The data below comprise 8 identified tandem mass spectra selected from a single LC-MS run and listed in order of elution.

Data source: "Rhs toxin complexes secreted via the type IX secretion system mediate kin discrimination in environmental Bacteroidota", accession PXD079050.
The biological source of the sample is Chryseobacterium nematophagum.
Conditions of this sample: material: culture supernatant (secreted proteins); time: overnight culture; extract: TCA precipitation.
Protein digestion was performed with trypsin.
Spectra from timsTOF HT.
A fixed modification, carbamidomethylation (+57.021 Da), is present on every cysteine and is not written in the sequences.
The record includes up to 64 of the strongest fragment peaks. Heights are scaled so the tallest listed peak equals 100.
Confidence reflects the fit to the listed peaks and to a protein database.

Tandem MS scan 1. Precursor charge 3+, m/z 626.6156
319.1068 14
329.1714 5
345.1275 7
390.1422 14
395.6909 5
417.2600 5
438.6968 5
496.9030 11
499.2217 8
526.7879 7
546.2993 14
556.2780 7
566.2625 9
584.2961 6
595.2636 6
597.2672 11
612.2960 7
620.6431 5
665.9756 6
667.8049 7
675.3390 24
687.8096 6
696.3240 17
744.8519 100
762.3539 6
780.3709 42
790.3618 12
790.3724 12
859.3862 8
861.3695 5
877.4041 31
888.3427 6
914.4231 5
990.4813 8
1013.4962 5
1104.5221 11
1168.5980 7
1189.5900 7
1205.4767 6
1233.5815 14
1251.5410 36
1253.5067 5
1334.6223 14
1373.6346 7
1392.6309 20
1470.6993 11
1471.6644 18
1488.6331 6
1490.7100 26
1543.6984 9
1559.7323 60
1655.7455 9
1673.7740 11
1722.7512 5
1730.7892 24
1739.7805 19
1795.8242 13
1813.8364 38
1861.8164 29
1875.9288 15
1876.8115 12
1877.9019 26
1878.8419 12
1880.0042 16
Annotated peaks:
m/z 319.1068: b_3
m/z 329.1714: y_5-H2O^2
m/z 390.1422: b_4
m/z 395.6909: y_6^2
m/z 417.2600: y_3
m/z 546.2993: y_4
m/z 612.2960: int. PGTENL
m/z 667.8049: y_11^2
m/z 675.3390: y_5
m/z 687.8096: y_12-NH3^2
m/z 696.3240: y_12^2
m/z 744.8519: y_13^2
m/z 780.3709: y_14^2
m/z 790.3724: y_6
m/z 859.3862: y_7-H2O
m/z 877.4041: y_7
m/z 888.3427: b_9
m/z 990.4813: y_8
m/z 1104.5221: y_9
m/z 1233.5815: y_10
m/z 1334.6223: y_11
m/z 1373.6346: y_12-H2O
m/z 1470.6993: y_13-H2O
m/z 1471.6644: y_13-NH3
m/z 1559.7323: y_14
m/z 1655.7455: y_15-H2O
m/z 1673.7740: y_15
m/z 1730.7892: y_16
Proposed sequence: M[Oxidation]GNAPGTENLSDEEKNR [99%]
Chemical formula: C73H120N24O32S
Matched intensity: 54%
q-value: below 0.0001
Residues whose order the peaks leave open: K15-R17

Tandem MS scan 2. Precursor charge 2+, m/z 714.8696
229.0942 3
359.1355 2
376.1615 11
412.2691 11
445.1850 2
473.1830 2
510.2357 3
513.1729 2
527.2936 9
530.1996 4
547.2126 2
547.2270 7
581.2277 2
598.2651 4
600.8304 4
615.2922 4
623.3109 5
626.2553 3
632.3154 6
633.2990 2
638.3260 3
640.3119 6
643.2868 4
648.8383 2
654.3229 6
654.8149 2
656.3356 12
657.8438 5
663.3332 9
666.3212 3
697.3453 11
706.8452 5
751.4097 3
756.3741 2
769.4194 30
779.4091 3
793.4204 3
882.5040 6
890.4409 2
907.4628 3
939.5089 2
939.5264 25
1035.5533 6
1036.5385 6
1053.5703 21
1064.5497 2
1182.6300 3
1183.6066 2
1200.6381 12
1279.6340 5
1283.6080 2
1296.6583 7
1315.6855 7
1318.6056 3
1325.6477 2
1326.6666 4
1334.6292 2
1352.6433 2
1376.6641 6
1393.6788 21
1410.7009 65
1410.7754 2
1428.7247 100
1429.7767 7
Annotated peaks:
m/z 229.0942: b_2
m/z 359.1355: b_3-NH3
m/z 376.1615: b_3
m/z 412.2691: y_3
m/z 473.1830: b_4-NH3
m/z 527.2936: y_4
m/z 530.1996: b_5-NH3
m/z 547.2270: b_5
m/z 633.2990: b_11-NH3^2
m/z 638.3260: y_5-H2O
m/z 643.2868: b_6-NH3
m/z 648.8383: y_11-H2O^2
m/z 656.3356: y_5
m/z 657.8438: y_11^2
m/z 751.4097: y_6-H2O
m/z 756.3741: b_7-NH3
m/z 769.4194: y_6
m/z 882.5040: y_7
m/z 939.5264: y_8
m/z 1035.5533: y_9-H2O
m/z 1036.5385: y_9-NH3
m/z 1053.5703: y_9
m/z 1182.6300: y_10-H2O
m/z 1183.6066: y_10-NH3
m/z 1200.6381: y_10
m/z 1428.7247: precursor
Proposed sequence: NNFNGIIEDHKK [99%]
Chemical formula: C62H97N19O20
Matched intensity: 56%
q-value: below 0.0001
Residues whose order the peaks leave open: H10-K12

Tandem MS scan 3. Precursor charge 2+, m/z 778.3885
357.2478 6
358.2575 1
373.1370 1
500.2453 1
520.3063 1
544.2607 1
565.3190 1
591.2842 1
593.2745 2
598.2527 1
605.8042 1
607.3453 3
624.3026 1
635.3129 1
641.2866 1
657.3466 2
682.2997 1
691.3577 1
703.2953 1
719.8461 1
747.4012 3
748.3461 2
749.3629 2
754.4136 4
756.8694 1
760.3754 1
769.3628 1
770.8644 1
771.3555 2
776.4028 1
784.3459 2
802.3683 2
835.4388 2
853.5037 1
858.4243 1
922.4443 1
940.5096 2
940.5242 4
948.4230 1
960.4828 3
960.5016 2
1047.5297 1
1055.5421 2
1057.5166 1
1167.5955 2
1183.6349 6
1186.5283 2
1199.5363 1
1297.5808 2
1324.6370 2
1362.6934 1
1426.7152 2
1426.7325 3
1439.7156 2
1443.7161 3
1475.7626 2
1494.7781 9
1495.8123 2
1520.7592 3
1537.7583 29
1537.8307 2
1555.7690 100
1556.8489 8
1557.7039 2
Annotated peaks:
m/z 357.2478: y_3
m/z 373.1370: b_3
m/z 520.3063: y_4
m/z 598.2527: b_5-H2O
m/z 607.3453: y_5
m/z 703.2953: b_6
m/z 754.4136: y_6
m/z 784.3459: b_7-H2O
m/z 802.3683: b_7
m/z 940.5096: y_8
m/z 1055.5421: y_9
m/z 1183.6349: y_10
m/z 1199.5363: b_10
m/z 1426.7152: y_12
m/z 1555.7690: precursor
Proposed sequence: ENEKDSVFSYPIK [90%]
Chemical formula: C70H106N16O24
Matched intensity: 52%
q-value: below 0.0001
Residues whose order the peaks leave open: N2-E3, P11-K13

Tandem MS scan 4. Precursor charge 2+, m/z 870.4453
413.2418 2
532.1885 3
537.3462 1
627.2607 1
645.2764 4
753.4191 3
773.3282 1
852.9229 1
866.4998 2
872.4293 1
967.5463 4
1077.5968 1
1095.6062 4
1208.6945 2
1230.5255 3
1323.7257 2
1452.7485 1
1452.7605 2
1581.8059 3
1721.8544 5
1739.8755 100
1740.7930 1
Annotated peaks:
m/z 532.1885: b_5
m/z 537.3462: y_4
m/z 627.2607: b_6-H2O
m/z 645.2764: b_6
m/z 753.4191: y_6
m/z 773.3282: b_7
m/z 866.4998: y_7
m/z 967.5463: y_8
m/z 1077.5968: y_9-H2O
m/z 1095.6062: y_9
m/z 1208.6945: y_10
m/z 1323.7257: y_11
m/z 1452.7605: y_12
m/z 1581.8059: y_13
m/z 1739.8755: precursor
Proposed sequence: GTEEDIQTLTDKYVK [99%]
Chemical formula: C75H122N18O29
Matched intensity: 90%
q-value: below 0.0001
Protein's organism: Chryseobacterium nematophagum
Residues whose order the peaks leave open: G1-T2, T10-D11, K12-K15

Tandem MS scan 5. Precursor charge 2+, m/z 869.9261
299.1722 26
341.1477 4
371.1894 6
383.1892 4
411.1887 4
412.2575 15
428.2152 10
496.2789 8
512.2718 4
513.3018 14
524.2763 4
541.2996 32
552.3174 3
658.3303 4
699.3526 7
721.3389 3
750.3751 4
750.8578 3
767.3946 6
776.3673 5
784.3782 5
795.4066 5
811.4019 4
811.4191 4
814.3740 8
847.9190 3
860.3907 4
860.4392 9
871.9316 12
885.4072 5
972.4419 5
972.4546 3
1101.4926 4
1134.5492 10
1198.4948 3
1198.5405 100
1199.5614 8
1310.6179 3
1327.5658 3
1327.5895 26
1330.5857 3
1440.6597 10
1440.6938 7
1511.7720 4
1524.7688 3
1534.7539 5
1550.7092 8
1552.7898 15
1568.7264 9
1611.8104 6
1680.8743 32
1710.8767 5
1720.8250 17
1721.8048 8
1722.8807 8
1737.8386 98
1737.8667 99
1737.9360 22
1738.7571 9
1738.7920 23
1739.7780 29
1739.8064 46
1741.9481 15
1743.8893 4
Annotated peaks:
m/z 299.1722: b_3
m/z 412.2575: b_4
m/z 513.3018: a_5
m/z 524.2763: b_5-NH3
m/z 541.2996: b_5
m/z 552.3174: y_4
m/z 699.3526: y_5
m/z 750.3751: b_7-NH3
m/z 767.3946: b_7
m/z 776.3673: y_13-NH3^2
m/z 814.3740: y_6
m/z 885.4072: y_7
m/z 972.4419: y_8
m/z 1101.4926: y_9
m/z 1134.5492: y_10-CH4SO
m/z 1198.5405: y_10
m/z 1327.5895: y_11
m/z 1440.6597: y_12
m/z 1550.7092: y_13-H2O
m/z 1568.7264: y_13
Proposed sequence: GLQIEPESADM[Oxidation]YLTR [99%]
Chemical formula: C74H119N19O27S
Matched intensity: 34%
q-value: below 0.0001
Residues whose order the peaks leave open: G1-L2, Y12-R15

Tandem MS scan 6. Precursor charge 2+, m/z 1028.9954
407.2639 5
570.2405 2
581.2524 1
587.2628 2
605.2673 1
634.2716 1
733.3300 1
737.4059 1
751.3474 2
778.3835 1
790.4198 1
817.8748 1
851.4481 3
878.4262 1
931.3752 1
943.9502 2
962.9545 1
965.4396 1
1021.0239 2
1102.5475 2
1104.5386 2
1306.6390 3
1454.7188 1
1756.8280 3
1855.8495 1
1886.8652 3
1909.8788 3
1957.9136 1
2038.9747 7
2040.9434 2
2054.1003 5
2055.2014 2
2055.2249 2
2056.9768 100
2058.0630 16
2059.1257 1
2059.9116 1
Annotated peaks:
m/z 407.2639: y_3
m/z 733.3300: b_7-H2O
m/z 737.4059: y_6
m/z 751.3474: b_7
m/z 851.4481: y_7
m/z 878.4262: y_16^2
m/z 943.9502: y_17^2
m/z 1102.5475: y_10
m/z 1306.6390: y_12
m/z 1886.8652: y_17
m/z 1957.9136: y_18
m/z 2056.9768: precursor
Proposed sequence: VAMSNTFGFGGHNACVLFK [90%]
Chemical formula: C92H137N25O25S2
Matched intensity: 67%
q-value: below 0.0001
Protein's organism: Chryseobacterium nematophagum
Residues whose order the peaks leave open: S4-F7, G8-F9, G10-H12, A14-V16, L17-K19

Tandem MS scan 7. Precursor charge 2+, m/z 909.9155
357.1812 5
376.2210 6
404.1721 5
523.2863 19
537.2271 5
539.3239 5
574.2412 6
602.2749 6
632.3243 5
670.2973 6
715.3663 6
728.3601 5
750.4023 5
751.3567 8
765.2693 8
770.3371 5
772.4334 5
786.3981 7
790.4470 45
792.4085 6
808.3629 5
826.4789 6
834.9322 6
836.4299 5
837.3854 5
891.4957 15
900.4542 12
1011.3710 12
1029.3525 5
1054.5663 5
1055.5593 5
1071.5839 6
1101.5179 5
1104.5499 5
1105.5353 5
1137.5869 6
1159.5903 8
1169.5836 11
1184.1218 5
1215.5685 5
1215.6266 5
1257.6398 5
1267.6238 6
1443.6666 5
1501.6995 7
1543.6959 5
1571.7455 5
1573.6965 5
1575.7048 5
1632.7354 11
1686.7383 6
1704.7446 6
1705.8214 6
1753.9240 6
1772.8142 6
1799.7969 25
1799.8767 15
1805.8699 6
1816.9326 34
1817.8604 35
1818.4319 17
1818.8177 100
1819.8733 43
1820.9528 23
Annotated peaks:
m/z 376.2210: y_3
m/z 523.2863: y_4
m/z 751.3567: y_14^2
m/z 765.2693: b_7
m/z 772.4334: y_7-H2O
m/z 790.4470: y_7
m/z 808.3629: y_15-NH3^2
m/z 891.4957: y_8
m/z 1011.3710: b_9-H2O
m/z 1054.5663: y_9
m/z 1169.5836: y_10
m/z 1501.6995: y_14
m/z 1632.7354: y_15
m/z 1818.8177: precursor
Proposed sequence: WMGGSMDYTPGIFQTK [99%]
Chemical formula: C82H119N19O24S2
Matched intensity: 37%
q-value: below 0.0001
Residues whose order the peaks leave open: G3-M6, P10-I12, Q14-K16

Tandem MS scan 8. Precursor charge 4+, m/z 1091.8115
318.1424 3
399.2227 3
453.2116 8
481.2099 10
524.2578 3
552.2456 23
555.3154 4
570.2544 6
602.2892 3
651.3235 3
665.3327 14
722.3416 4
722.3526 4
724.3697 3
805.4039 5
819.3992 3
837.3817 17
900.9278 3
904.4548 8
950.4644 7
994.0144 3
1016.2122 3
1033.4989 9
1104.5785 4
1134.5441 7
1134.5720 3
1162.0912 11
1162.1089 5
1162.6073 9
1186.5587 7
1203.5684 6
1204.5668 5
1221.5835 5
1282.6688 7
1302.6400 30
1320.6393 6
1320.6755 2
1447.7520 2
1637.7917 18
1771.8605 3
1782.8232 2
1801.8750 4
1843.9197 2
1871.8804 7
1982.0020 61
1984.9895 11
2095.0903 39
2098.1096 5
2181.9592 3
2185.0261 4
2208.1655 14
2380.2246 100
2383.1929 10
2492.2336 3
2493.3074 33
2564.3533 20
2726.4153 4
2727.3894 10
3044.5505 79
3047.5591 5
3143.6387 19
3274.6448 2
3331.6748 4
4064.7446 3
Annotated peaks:
m/z 399.2227: int. IGDI
m/z 481.2099: int. PGYY
m/z 552.2456: int. PGYYA
m/z 555.3154: b_5
m/z 665.3327: int. PGYYAI
m/z 724.3697: b_6-NH3
m/z 904.4548: b_7
m/z 1033.4989: b_8
m/z 1104.5785: y_21^2
m/z 1134.5441: b_9
m/z 1162.1089: y_22^2
m/z 1162.6073: y_22^2 13C
m/z 1203.5684: b_10-H2O
m/z 1204.5668: b_10-NH3
m/z 1221.5835: b_10
m/z 1282.6688: y_25^2
m/z 1302.6400: b_11-H2O
m/z 1320.6393: b_11
m/z 1637.7917: b_14
m/z 1782.8232: b_15-H2O
m/z 1871.8804: b_16
m/z 1982.0020: y_19
m/z 1984.9895: b_17
m/z 2095.0903: y_20
m/z 2208.1655: y_21
m/z 2380.2246: y_23
m/z 2383.1929: b_21
m/z 2493.3074: y_24
m/z 2564.3533: y_25
m/z 2727.3894: y_26
m/z 3044.5505: y_29
m/z 3143.6387: y_30
m/z 3331.6748: y_32
Proposed sequence: VLVNEWYETSVPGYYAIGDIIPTQALAHVASAEGITCVEK [90%]
Chemical formula: C198H303N47O62S
Matched intensity: 81%
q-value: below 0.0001
Protein's organism: Chryseobacterium nematophagum
Residues whose order the peaks leave open: V1-E5, W6-Y7, P12-Y14, P22-K40